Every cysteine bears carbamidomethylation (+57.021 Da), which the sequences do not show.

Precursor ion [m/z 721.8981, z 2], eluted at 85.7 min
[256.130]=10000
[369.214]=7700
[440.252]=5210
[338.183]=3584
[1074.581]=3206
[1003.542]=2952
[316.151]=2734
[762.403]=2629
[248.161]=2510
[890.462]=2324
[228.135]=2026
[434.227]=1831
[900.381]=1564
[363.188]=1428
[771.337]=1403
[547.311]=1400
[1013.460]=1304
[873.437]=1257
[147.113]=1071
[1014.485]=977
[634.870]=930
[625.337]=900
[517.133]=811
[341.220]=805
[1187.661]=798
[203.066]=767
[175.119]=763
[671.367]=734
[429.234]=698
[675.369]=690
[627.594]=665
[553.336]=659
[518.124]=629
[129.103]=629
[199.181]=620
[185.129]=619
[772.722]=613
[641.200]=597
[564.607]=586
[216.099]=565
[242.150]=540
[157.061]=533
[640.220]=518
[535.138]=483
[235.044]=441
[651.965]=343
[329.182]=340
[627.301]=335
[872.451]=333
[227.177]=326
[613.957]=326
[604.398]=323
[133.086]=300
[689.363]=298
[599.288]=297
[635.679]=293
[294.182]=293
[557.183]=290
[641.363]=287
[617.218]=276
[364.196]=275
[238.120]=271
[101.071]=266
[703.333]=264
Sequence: [+27.9949]-QVLALQSQLADTK
Reliability: probable
Other candidates: none
Modified residues: formylation on the N-terminus | Chemical formula: C62H107N17O22 | Explained intensity: 72% | Backbone bonds with an ion: 12 of 12 | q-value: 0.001 | Precursor neutral mass: 1441.782 Da
Ion assignments:
101.071  Q immonium
129.103  y1-H2O
147.113  y1
157.061  b1
185.129  int(LA)
216.099  int(QS)
228.135  a2
238.120  b2-H2O
242.150  int(LQ)
248.161  y2
256.130  b2
329.182  y6-H2O²⁺
338.183  y6²⁺
341.220  a3
363.188  y3
369.214  b3
434.227  y4
440.252  b4
547.311  y5
553.336  b5
634.870  y12-H2O²⁺
675.369  y6
762.403  y7
872.451  y8-H2O
873.437  y8-NH3
890.462  y8
1003.542  y9
1074.581  y10
1187.661  y11

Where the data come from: Species in the dataset: Homo sapiens and Mus musculus. Sample conditions: material: cortex; genotype: wild type; treatment: immunoprecipitation with anti-CUL3; time: adult; extract: immunoprecipitate. Enzymatic digestion was performed using trypsin. Spectra from Q Exactive, fragmentation method HCD.